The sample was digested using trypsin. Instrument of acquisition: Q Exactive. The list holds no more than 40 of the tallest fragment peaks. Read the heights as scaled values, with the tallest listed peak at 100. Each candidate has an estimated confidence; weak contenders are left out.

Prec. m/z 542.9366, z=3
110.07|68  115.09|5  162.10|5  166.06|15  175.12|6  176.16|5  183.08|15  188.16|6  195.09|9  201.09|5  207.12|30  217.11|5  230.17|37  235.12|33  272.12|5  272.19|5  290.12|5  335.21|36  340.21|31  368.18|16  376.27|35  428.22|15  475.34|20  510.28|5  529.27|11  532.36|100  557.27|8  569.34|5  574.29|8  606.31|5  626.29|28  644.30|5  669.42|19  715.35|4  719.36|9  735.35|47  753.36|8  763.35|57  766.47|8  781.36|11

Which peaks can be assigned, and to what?
y1 = 376.27, y2 = 475.34, y3 = 532.36, y4 = 669.42, y4++ = 335.21, y5 = 766.47, b2 = 201.09, b3 = 272.12, b4 = 428.22, b5 = 557.27, b2-H2O = 183.08, b6-H3PO4 = 626.29, b7-H3PO4 = 763.35, a5 = 529.27, precursor-H3PO4+++ = 510.28, HG internal = 195.09, HP-CO internal = 207.12, HP internal = 235.12, imm H = 110.07, cleaved tag = 230.17

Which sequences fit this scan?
{"[Acetyl]-SAARES[Phospho]HPHGVK[TMT6plex]": "99%"}

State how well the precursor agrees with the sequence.
Taking 542.9365 as the calculated m/z, the error equals +0.1 ppm.

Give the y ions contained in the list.
y1, y2, y3, y4 and y5.